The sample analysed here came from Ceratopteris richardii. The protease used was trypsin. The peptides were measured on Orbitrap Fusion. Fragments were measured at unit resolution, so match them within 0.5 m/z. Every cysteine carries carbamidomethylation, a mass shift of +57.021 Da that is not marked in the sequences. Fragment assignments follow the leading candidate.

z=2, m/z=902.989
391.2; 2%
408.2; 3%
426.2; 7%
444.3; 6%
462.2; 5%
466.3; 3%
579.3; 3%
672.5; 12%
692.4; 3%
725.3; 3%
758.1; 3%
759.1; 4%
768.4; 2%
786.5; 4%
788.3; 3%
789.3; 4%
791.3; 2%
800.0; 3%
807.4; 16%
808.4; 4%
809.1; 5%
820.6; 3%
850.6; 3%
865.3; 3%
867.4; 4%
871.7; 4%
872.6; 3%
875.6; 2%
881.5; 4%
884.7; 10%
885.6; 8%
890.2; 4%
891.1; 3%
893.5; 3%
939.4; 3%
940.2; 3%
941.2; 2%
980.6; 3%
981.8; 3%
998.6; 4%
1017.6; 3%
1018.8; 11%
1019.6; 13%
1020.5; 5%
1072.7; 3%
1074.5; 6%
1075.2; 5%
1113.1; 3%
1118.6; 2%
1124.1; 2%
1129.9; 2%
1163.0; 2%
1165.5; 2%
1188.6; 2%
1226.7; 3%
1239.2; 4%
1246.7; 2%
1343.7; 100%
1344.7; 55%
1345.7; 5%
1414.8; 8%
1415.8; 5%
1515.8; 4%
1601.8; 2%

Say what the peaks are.
mz,ion
466.3,y4
579.3,y5
692.4,y6
807.4,y7
1019.6,y9
1118.6,y10
1246.7,y11
1343.7,y12
672.5,y12^2+
1414.8,y13
1515.8,y14
809.1,y15^2+
391.2,b4
462.2,b5
786.5,b8
998.6,b10
1226.7,b12
1601.8,b15
444.3,b5-18
768.4,b8-18
881.5,b9-18
808.4,y7 13C
1020.5,y9 13C
1344.7,y12 13C
1415.8,y13 13C

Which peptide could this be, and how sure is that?
TSTTAPQVLVDLLDFGK
Confidence: 99%

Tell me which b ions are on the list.
b4, b5, b8, b10, b12 and b15.

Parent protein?
3-hydroxyacyl-CoA dehydrogenase (KP509_02G107100, A0A8T2VD16), residues 462 to 478.

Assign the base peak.
Peak at m/z 1343.7, assigned y12: the last 12 residues (PQVLVDLLDFGK), charge 1+.